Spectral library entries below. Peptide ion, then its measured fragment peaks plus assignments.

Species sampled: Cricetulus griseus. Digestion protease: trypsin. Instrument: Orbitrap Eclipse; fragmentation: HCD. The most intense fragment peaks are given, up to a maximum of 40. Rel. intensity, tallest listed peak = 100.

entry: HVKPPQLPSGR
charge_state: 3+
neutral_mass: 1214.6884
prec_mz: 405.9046
mz: [416.226, 129.102, 862.370, 175.119, 552.758, 426.241, 747.343, 529.310, 304.162, 619.284, 433.205, 500.728, 495.737, 208.617, 386.746, 378.233, 209.140, 288.685, 237.135, 226.119, 147.113, 345.227, 476.263, 344.201, 120.081, 544.245, 209.093, 157.097, 136.076, 319.173, 130.086, 730.316, 159.092, 786.382, 754.421, 183.113, 143.118, 335.689, 205.101, 231.645]
intensity: [100, 58, 44, 32, 23, 23, 22, 21, 21, 20, 20, 20, 19, 19, 17, 16, 16, 16, 16, 16, 15, 15, 14, 14, 14, 13, 13, 12, 11, 11, 11, 11, 10, 9, 8, 8, 8, 8, 7, 7]
annotation: ["y4", null, null, "y1", null, "y8^2+", null, "y5", null, null, null, null, null, "y4^2+", null, null, "a2", null, "b2", null, null, null, null, "b6^2+", null, null, null, null, null, "y3", null, null, null, null, "y7", null, null, "b6-17^2+", null, "b4^2+"]
Match confidence: 0.99

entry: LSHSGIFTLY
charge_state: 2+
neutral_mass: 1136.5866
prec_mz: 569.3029
mz: [825.426, 182.081, 843.437, 136.076, 120.081, 165.055, 595.321, 295.166, 742.389, 953.477, 938.510, 956.520, 413.217, 482.236, 187.144, 1024.513, 754.857, 215.139, 129.102, 712.342, 782.420, 724.330, 157.134, 185.129, 567.326, 678.358, 147.113, 807.415, 408.225, 455.761, 399.220, 815.442, 897.447, 338.183, 175.119, 730.354, 737.383, 231.113, 513.323, 197.129]
intensity: [100, 82, 68, 53, 46, 37, 35, 34, 30, 26, 22, 20, 19, 19, 17, 17, 16, 15, 15, 15, 14, 13, 13, 13, 12, 12, 11, 11, 11, 11, 10, 10, 10, 10, 9, 9, 9, 8, 8, 8]
annotation: ["b8-18", "y1", "b8", "imm. Y", "imm. F", null, "b6", "y2", "b7", null, "b9-18", "b9", "b8-18^2+", "b5", "int(TL-28)", "y9", null, "int(TL)", null, null, null, null, null, null, "a6", null, null, null, null, null, null, "a8", null, "b3", null, null, null, null, null, "int(TL-18)"]
Match confidence: 0.99